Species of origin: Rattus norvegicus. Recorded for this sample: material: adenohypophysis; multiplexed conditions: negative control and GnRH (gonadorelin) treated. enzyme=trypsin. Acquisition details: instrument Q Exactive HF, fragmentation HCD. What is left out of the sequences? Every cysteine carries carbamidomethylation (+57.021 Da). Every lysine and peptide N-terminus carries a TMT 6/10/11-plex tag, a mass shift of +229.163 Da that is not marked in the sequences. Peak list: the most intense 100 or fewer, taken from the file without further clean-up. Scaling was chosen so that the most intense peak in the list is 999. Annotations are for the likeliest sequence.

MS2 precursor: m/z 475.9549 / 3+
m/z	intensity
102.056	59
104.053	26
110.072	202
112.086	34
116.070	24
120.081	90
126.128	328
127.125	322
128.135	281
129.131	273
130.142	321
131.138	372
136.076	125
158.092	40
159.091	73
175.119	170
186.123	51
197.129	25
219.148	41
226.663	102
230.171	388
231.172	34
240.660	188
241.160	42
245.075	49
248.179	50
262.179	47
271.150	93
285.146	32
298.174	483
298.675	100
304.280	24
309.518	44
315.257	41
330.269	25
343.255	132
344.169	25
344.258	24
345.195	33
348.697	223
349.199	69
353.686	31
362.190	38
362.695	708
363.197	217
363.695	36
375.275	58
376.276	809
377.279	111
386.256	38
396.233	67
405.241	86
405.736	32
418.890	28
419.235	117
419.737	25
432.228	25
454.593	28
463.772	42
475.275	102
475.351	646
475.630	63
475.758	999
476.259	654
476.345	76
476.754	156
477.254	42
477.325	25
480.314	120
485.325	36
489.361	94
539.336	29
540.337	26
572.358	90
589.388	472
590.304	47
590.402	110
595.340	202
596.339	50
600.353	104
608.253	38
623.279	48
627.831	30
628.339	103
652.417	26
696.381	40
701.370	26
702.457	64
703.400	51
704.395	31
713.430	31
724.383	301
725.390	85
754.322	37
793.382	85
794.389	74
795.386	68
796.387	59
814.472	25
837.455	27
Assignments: 376.276 y1+ | 589.388 y3+ | 343.255 b1+ | 480.314 b2+ | 240.660 b2++ | 595.340 b3+ | 298.174 b3++ | 724.383 b4+ | 362.695 b4++ | 419.235 b5++ | 572.358 y3-NH3+ | 353.686 b4-H2O++ | 315.257 a1+ | 713.430 precursor++ | 245.075 internal-DE | 102.056 E immonium | 110.072 H immonium | 230.171 intact tag | 126.128 tag reporter | 127.125 tag reporter | 128.135 tag reporter | 129.131 tag reporter | 130.142 tag reporter | 131.138 tag reporter | 231.172 intact tag isotope | 241.160 b2++ isotope | 298.675 b3++ isotope | 344.258 b1+ isotope | 363.197 b4++ isotope | 363.695 b4++ 2nd isotope | 377.279 y1+ isotope | 419.737 b5++ isotope | 596.339 b3+ isotope | 725.390 b4+ isotope
Sequences that fit:
#1 LHDEINVK - very strong
Monoisotopic mass: 1424.8393 Da | Precursor mass error: +2.5 ppm | Intensity explained: 54% | Bond coverage: 6 of 7 | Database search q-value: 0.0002 | Taxon: Rattus norvegicus | Measured neutral mass: 1424.843 Da